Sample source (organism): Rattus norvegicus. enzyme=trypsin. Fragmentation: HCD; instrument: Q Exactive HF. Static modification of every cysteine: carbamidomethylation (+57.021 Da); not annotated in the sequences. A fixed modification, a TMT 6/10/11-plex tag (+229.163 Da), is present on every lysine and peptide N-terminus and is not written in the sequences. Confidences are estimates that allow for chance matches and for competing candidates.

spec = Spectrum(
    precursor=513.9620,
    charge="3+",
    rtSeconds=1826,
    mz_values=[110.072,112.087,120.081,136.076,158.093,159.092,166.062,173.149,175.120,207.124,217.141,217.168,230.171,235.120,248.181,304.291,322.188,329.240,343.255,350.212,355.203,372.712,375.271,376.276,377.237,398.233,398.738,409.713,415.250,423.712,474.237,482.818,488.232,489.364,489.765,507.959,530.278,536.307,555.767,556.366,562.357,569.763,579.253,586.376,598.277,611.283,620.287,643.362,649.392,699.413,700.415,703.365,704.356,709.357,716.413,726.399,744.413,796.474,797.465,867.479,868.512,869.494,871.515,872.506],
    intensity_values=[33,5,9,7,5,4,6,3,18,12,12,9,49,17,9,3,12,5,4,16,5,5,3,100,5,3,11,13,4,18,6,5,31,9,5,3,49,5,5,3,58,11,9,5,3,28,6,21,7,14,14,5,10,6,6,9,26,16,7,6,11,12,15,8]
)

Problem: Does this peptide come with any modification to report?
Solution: No, nothing to report.

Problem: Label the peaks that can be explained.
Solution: 376.276 -> y1, 562.357 -> y2, 230.171 -> intact tag, 530.278 -> b3, 110.072 -> imm(H), 744.413 -> b5, 643.362 -> b4, 235.120 -> int(PH), 796.474 -> y4, 350.212 -> y3++, 699.413 -> y3, 207.124 -> int(PH-CO), 398.738 -> y4++, 726.399 -> b5-H2O, 716.413 -> a5, 489.765 -> b7++, 159.092 -> imm(W), 415.250 -> b2, 507.959 -> prec-H2O+++

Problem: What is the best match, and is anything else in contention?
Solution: GQDLTPHWK
Reliability: very strong
Alternative assignments: none in contention

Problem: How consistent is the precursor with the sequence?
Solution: m/z calculated: 513.9610. Resulting error: +2.0 ppm.